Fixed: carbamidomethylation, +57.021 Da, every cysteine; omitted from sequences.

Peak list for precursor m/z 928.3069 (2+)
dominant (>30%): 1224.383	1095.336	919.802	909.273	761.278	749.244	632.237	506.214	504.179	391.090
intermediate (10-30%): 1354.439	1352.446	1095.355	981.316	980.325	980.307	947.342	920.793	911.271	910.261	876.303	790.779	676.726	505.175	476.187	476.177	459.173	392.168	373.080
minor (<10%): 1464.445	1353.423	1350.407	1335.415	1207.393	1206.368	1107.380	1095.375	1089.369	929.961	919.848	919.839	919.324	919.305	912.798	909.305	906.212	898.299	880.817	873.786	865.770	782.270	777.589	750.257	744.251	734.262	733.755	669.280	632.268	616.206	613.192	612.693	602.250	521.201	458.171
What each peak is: 392.168 [y3 +CGR], 506.214 [y4 +N], 749.244 [y5 +Y[Phospho]], 909.273 [y6 +C], 980.307 [y7 +A], 1095.336 [y8 +D], 1224.383 [y9 +E], 612.693 [y9^2+], 1352.446 [y10 +Q], 676.726 [y10^2+], 790.779 [y12^2+ +DL], 391.090 [b3 +DCD], 504.179 [b4 +L], 632.237 [b5 +Q], 761.278 [b6 +E], 876.303 [b7 +D], 947.342 [b8 +A], 1107.380 [b9 +C], 1350.407 [b10 +Y[Phospho]], 1464.445 [b11 +N], 1206.368 [y9-H2O], 1335.415 [y10-NH3], 782.270 [y12-NH3^2+], 373.080 [b3-H2O], 744.251 [b6-NH3], 1089.369 [b9-H2O], 919.305 [parent-H2O^2+], 919.802 [parent-NH3^2+], 613.192 [y9^2+ isotope], 981.316 [y7 isotope]
Candidate peptides:
  DCDLQEDACY[Phospho]NCGR, 0.99
Modified residues: phosphorylation on Y10 | Chemical formula: C67H103N22O32PS3 | Precursor mass error: -0.9 ppm | Cleavages seen: 10 of 13 | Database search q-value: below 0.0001 | Source protein: CCHC-type zinc finger nucleic acid binding protein (CNBP, P62633) | Position in protein: 66-79 | Precursor neutral mass: 1854.599 Da | Residues the ladder does not order: D1-C2, C12-R14

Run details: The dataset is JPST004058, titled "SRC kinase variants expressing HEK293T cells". The sample under study is from Homo sapiens. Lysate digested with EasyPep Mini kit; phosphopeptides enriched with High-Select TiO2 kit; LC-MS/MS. Sample conditions: strain: HEK293T; material: cell lysate; extract: TiO2 phosphopeptide enrichment. Proteins were digested with trypsin.